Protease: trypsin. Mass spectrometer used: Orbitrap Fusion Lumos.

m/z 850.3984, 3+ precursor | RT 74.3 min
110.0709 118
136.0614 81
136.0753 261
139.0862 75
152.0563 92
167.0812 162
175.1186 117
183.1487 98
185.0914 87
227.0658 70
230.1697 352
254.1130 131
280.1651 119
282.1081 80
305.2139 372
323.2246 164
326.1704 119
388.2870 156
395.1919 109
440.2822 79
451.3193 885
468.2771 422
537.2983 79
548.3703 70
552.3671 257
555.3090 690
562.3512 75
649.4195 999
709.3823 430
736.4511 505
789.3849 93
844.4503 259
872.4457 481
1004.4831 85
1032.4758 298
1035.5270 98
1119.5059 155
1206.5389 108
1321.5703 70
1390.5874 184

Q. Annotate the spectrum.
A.
451.32	y1 +K[TMTpro]
552.37	y2 +T
649.42	y3 +P
736.45	y4 +S
468.28	b1 +[TMTpro]-Y
555.31	b2 +S
709.38	b4 +PG
872.45	b5 +Y
1032.48	b6 +C[Carbamidomethyl]
1119.51	b7 +S
1206.54	b8 +S
1321.57	b9 +D
537.30	b2-18
1390.59	b10-98
440.28	a1
844.45	a5
1004.48	a6
167.08	int SP-18
185.09	int SP
326.17	int PLD
136.08	immonium Y
305.21	whole tag

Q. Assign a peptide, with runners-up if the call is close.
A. [TMTpro]-YSPGYC[Carbamidomethyl]SSDS[Phospho]PLDSPTK[TMTpro] (very likely, 95%)

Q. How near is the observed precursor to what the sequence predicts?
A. m/z (calc) = 850.3969; error = +1.7 ppm.

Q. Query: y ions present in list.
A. y1, y2, y3 and y4.

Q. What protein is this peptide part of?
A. Diacylglycerol lipase-beta (Daglb, Q91WC9), residues 569 to 585.

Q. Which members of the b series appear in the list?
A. b1, b2, b4, b5, b6, b7, b8 and b9.